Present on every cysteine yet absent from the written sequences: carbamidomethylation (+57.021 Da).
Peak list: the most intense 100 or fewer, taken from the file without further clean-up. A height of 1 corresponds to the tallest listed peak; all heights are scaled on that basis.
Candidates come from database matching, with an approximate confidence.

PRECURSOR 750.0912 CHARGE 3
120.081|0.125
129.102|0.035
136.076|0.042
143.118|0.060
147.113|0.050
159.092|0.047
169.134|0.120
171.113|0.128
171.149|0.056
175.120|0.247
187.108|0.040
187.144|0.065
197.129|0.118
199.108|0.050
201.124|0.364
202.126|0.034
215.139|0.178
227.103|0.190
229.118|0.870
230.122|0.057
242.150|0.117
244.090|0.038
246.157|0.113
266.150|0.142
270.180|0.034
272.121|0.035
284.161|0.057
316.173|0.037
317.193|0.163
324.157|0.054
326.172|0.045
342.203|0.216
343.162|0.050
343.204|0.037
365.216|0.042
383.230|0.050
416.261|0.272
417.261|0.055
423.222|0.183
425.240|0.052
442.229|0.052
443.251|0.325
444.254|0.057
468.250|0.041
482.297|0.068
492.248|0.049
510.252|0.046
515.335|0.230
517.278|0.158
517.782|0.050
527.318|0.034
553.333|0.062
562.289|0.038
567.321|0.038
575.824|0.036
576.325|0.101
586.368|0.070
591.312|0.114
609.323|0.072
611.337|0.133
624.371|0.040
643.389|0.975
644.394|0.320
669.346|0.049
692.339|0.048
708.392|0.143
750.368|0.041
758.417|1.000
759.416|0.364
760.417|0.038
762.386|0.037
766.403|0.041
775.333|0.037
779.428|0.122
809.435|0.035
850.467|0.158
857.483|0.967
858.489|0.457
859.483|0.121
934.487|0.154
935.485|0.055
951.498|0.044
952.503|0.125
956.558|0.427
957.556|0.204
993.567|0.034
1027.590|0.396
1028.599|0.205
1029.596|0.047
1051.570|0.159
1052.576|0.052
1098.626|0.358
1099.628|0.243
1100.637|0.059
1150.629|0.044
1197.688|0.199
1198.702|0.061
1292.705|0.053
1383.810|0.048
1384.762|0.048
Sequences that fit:
1) VEITPEPVSVVAAVVDGAVVAAR [confident, 99%]
Modifications: none | Calculated monoisotopic mass: 2247.2474 Da | Error: +1.9 ppm | Taxon: Homo sapiens
Peak annotations: 143.118 VA-CO internal, 169.134 PV-CO internal, 171.113 VA internal, 175.120 y1, 187.108 VS internal, 187.144 IT-CO internal, 197.129 PV internal, 199.108 TP internal, 201.124 a2, 202.126 a2 13C, 215.139 IT internal, 227.103 PE internal, 229.118 b2, 230.122 b2 13C, 242.150 VAA internal, 246.157 y2, 266.150 PVS-H2O internal, 270.180 VVA internal, 284.161 PVS internal, 317.193 y3, 324.157 PEP internal, 326.172 EPV internal, 342.203 b3, 343.162 VDGA internal, 343.204 b3 13C, 383.230 PVSV internal, 416.261 y4, 417.261 y4 13C, 423.222 PEPV internal, 425.240 b4-H2O, 443.251 b4, 444.254 b4 13C, 482.297 PVSVV internal, 515.335 y5, 553.333 PVSVVA internal, 586.368 y6, 609.323 PEPVSV internal, 643.389 y7, 644.394 y7 13C, 669.346 b6, 758.417 y8, 759.416 y8 13C, 760.417 y8 13C2, 766.403 b7, 857.483 y9, 858.489 y9 13C, 934.487 b9-H2O, 935.485 b9-H2O 13C, 952.503 b9, 956.558 y10, 957.556 y10 13C, 1027.590 y11, 1028.599 y11 13C, 1029.596 y11 13C2, 1051.570 b10, 1052.576 b10 13C, 1098.626 y12, 1099.628 y12 13C, 1100.637 y12 13C2, 1150.629 b11, 1197.688 y13, 1198.702 y13 13C, 1292.705 b13, 1383.810 y15

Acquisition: This one is from Homo sapiens. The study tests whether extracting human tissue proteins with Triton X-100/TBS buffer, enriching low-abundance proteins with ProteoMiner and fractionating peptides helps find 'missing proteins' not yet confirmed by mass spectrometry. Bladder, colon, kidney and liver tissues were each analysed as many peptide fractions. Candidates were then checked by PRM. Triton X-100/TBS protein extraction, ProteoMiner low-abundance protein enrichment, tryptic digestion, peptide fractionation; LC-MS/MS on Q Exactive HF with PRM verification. Experimental condition: material: kidney tissue; method: LC-MS/MS, Q Exactive HF. The digestion used trypsin. These are HCD spectra.